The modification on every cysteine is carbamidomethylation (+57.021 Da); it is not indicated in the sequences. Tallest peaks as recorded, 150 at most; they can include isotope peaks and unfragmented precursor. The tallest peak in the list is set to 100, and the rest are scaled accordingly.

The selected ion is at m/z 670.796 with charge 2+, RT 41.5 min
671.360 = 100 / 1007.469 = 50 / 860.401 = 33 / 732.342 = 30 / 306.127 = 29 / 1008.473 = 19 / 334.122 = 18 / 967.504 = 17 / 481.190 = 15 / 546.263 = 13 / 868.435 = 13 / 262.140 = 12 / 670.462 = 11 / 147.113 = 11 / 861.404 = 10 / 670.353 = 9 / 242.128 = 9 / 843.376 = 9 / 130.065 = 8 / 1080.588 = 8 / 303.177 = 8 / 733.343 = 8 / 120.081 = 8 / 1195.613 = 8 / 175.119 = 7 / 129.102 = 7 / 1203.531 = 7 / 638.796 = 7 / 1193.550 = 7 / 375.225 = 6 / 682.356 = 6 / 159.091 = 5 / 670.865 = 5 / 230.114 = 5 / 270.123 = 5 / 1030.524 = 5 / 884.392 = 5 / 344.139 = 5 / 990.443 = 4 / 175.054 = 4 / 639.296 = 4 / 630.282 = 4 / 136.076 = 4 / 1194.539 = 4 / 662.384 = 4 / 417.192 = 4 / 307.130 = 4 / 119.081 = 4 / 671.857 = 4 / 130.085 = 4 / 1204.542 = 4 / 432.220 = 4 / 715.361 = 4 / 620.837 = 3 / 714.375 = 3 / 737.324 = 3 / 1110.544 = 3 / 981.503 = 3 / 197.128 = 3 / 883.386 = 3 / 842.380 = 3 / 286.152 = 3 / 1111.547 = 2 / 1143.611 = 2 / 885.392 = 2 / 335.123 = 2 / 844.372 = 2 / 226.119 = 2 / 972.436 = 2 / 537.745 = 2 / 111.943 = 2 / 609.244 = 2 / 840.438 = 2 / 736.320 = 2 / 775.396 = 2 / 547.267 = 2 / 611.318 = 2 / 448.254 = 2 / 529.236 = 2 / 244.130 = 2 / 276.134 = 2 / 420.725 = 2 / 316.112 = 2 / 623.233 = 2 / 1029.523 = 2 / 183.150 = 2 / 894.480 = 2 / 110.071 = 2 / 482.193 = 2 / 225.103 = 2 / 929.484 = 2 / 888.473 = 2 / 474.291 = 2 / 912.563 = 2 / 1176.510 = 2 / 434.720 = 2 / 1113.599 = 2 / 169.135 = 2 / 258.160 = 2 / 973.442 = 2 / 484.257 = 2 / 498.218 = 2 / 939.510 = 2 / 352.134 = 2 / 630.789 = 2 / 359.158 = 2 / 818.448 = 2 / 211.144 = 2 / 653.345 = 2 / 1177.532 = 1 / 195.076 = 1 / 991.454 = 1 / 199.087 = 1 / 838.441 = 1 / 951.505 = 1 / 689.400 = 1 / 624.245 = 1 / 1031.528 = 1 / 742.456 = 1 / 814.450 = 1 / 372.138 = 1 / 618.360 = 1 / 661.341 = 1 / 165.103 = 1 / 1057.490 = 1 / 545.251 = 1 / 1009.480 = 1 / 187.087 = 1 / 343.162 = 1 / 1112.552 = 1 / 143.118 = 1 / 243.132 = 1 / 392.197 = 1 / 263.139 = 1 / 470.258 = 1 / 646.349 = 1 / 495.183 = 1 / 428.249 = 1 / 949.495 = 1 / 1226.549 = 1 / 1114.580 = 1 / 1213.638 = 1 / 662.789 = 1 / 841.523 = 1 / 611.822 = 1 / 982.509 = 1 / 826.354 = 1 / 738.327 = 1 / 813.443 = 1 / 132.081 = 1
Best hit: M[Oxidation]WFQWNEQR, probability 99%
Elemental formula: C61H81N17O16S
Matched intensity: 42%
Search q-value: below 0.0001
Neutral mass: 1339.577 Da
Peaks accounted for:
ion	m/z
y1	175.119
y2	303.177
y3	432.220
y4	546.263
y5	732.342
y6	860.401
y7	1007.469
y8	1193.550
b2	334.122
b3	481.190
b4	609.244
y2-NH3	286.152
y4-NH3	529.236
y6-NH3	843.376
y7-NH3	990.443
b2-CH4SO	270.123
b2-H2O	316.112
b3-CH4SO	417.192
b4-CH4SO	545.251
a2	306.127
p-CH4SO++	638.796
internal FQ	276.134
immonium F	120.081
immonium W	159.091
a2 isotope	307.130
b2 isotope	335.123
b3 isotope	482.193
y4 isotope	547.267
p-CH4SO++ isotope	639.296
y5 isotope	733.343
y6-NH3 isotope	844.372
y6 isotope	861.404
y7-NH3 isotope	991.454
y7 isotope	1008.473
y7 2nd isotope	1009.480

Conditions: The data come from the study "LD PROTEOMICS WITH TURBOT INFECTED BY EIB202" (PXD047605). Taxonomy: Scophthalmus maximus. The sample: material: liver lipid droplets; time: 48 hours post-injection; treatment: PBS injection (control). Proteolytic enzyme: trypsin. Run on Q Exactive HF, fragmented with HCD.